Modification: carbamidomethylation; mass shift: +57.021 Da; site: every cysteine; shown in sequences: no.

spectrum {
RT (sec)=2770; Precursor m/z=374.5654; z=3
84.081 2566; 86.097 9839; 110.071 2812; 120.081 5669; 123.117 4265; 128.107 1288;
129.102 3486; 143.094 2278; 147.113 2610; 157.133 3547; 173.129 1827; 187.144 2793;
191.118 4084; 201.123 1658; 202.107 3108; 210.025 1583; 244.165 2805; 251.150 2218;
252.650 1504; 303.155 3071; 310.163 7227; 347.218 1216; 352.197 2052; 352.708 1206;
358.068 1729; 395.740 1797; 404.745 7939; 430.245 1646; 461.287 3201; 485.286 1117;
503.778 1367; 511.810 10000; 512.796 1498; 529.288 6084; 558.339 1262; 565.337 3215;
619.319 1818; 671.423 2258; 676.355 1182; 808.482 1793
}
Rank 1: VTLHIKWPK 0.99
Chemical formula: C55H88N14O11 | Mass error: -1.2 ppm | Explained intensity: 49% | Bonds covered: 8 of 8 | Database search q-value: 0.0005 | From protein: ATP-dependent RNA helicase DHX30 (DHX30, Q7L2E3) | Residues: 87-95 | Observed mass: 1120.674 Da
Fragment matches: 511.810 [y8^2]; 86.097 [immonium L/I]; 404.745 [y6^2]; 129.102 [y1-H2O]; 461.287 [y7^2]; 110.071 [immonium H]; 244.165 [y2]; 147.113 [y1]; 84.081 [immonium K-NH3]; 671.423 [y5]; 251.150 [internal LH]; 352.197 [internal TLH]; 173.129 [a2]; 808.482 [y6]; 201.123 [b2]; 430.245 [y3]; 558.339 [y4]

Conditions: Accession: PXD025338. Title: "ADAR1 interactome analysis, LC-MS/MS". The analysed material came from Homo sapiens. The sample: strain: HEK-293T; material: cells. Protein cleavage by trypsin. Data were collected with HCD fragmentation on Q Exactive.